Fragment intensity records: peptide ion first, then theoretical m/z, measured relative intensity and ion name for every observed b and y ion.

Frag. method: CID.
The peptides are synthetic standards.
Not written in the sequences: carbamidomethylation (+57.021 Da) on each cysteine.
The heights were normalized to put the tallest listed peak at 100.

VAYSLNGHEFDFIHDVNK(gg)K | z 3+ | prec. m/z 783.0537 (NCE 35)
301.685,"3" <y4^2+>
334.176,"5" <b3>
389.251,"8" <y2>
421.208,"5" <b4>
421.711,"3" <b8^2+>
427.728,"63" <y6^2+>
484.270,"5" <y7^2+>
486.233,"3" <b9^2+>
503.294,"15" <y3>
534.292,"8" <b5>
557.804,"63" <y8^2+>
602.362,"25" <y4>
615.317,"8" <y9^2+>
617.280,"5" <b11^2+>
648.335,"8" <b6>
688.852,"15" <y10^2+>
690.815,"43" <b12^2+>
705.357,"8" <b7>
717.389,"45" <y5>
747.357,"10" <b13^2+>
753.373,"12" <y11^2+>
815.886,"15" <b14^2+>
821.902,"18" <y12^2+>
842.416,"8" <b8>
850.413,"50" <y13^2+>
854.448,"45" <y6>
873.400,"33" <b15^2+>
907.434,"100" <y14^2+>
922.934,"5" <b16^2+>
963.977,"40" <y15^2+>
967.532,"5" <y7>
971.458,"5" <b9>
979.955,"12" <b17^2+>
1007.492,"78" <y16^2+>
1089.024,"30" <y17^2+>
1101.024,"20" <b18^2+>
1114.600,"5" <y8>
1118.526,"5" <b10>
1124.543,"5" <y18^2+>
1229.627,"3" <y9>
1233.553,"20" <b11>
1376.696,"5" <y10>
1380.622,"12" <b12>
1493.706,"20" <b13>
1505.738,"3" <y11>

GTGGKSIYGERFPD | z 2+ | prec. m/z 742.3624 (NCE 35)
231.098,"7" <y2>
273.119,"3" <b4>
378.166,"7" <y3>
401.214,"11" <b5>
442.201,"1" <y7^2+>
488.246,"8" <b6>
498.743,"2" <y8^2+>
534.267,"28" <y4>
553.783,"15" <b11^2+>
601.330,"21" <b7>
606.306,"14" <y10^2+>
627.317,"30" <b12^2+>
634.817,"6" <y11^2+>
663.310,"44" <y5>
675.844,"18" <b13^2+>
713.852,"40" <y13^2+>
720.331,"73" <y6>
764.394,"14" <b8>
821.415,"4" <b9>
883.394,"99" <y7>
950.458,"13" <b10>
996.479,"33" <y8>
1083.510,"100" <y9>
1106.559,"12" <b11>
1211.605,"3" <y10>
1253.627,"17" <b12>
1268.627,"2" <y11>
1325.648,"2" <y12>

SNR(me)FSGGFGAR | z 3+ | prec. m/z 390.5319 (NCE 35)
175.119,"3" <y1>
186.603,"2" <b3^2+>
202.082,"7" <b2>
225.627,"26" <y4^2+>
246.156,"14" <y2>
254.137,"13" <y5^2+>
260.137,"13" <b4^2+>
282.648,"26" <y6^2+>
303.178,"100" <y3>
303.653,"13" <b5^2+>
326.164,"7" <y7^2+>
332.164,"10" <b6^2+>
360.675,"12" <b7^2+>
372.199,"10" <b3>
399.698,"1" <y8^2+>
434.209,"28" <b8^2+>
450.246,"26" <y4>
462.720,"1" <b9^2+>
484.757,"36" <y9^2+>
498.238,"2" <b10^2+>
507.267,"20" <y5>
519.267,"6" <b4>
541.778,"9" <y10^2+>
564.289,"35" <y6>
606.299,"16" <b5>
651.321,"6" <y7>
663.321,"10" <b6>
720.342,"9" <b7>

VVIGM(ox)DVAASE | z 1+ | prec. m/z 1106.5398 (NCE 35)
516.285,"3" <b5>
631.312,"9" <b6>
730.380,"32" <b7>
738.297,"2" <y7>
795.319,"19" <y8>
801.417,"41" <b8>
872.455,"100" <b9>
908.403,"38" <y9>
959.487,"44" <b10>

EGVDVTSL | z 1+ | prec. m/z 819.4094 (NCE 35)
286.140,"6" <b3>
320.182,"6" <y3>
401.167,"37" <b4>
419.250,"6" <y4>
500.235,"100" <b5>
534.277,"13" <y5>
601.283,"83" <b6>
633.345,"6" <y6>
688.315,"83" <b7>

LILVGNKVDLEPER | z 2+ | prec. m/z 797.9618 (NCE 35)
227.175,"2" <b2>
340.259,"13" <b3>
401.214,"40" <y3>
429.222,"2" <y7^2+>
439.328,"3" <b4>
493.269,"3" <y8^2+>
496.349,"3" <b5>
530.257,"13" <y4>
533.337,"2" <b10^2+>
550.291,"2" <y9^2+>
578.801,"13" <y10^2+>
610.392,"5" <b6>
628.336,"27" <y11^2+>
643.341,"69" <y5>
646.385,"12" <b12^2+>
684.878,"100" <y12^2+>
710.906,"1" <b13^2+>
738.487,"7" <b7>
741.420,"17" <y13^2+>
758.368,"48" <y6>
837.556,"15" <b8>
857.436,"52" <y7>
952.583,"42" <b9>
985.531,"20" <y8>
1065.667,"9" <b10>
1099.574,"23" <y9>
1156.596,"78" <y10>
1194.709,"25" <b11>
1255.664,"23" <y11>
1368.748,"14" <y12>
1420.805,"8" <b13>

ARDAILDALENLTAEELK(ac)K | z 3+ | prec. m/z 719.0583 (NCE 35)
228.146,"1" <b2>
317.218,"9" <y2>
413.725,"3" <b8^2+>
414.210,"2" <b4>
430.302,"10" <y3>
470.267,"2" <b9^2+>
487.282,"2" <y8^2+>
527.294,"3" <b5>
534.788,"8" <b10^2+>
544.303,"4" <y9^2+>
559.345,"22" <y4>
591.809,"18" <b11^2+>
608.825,"4" <y10^2+>
640.378,"5" <b6>
648.351,"45" <b12^2+>
665.367,"3" <y11^2+>
688.388,"28" <y5>
698.875,"27" <b13^2+>
700.885,"17" <y12^2+>
734.394,"6" <b14^2+>
755.405,"4" <b7>
759.425,"29" <y6>
798.915,"29" <b15^2+>
814.941,"4" <y14^2+>
826.442,"9" <b8>
860.472,"51" <y7>
863.436,"22" <b16^2+>
871.483,"1" <y15^2+>
919.978,"19" <b17^2+>
939.526,"7" <b9>
964.515,"2" <y17^2+>
973.556,"6" <y8>
1005.031,"100" <b18^2+>
1068.568,"6" <b10>
1087.599,"7" <y9>
1182.611,"6" <b11>
1216.642,"2" <y10>
1295.695,"1" <b12>
1467.780,"1" <b14>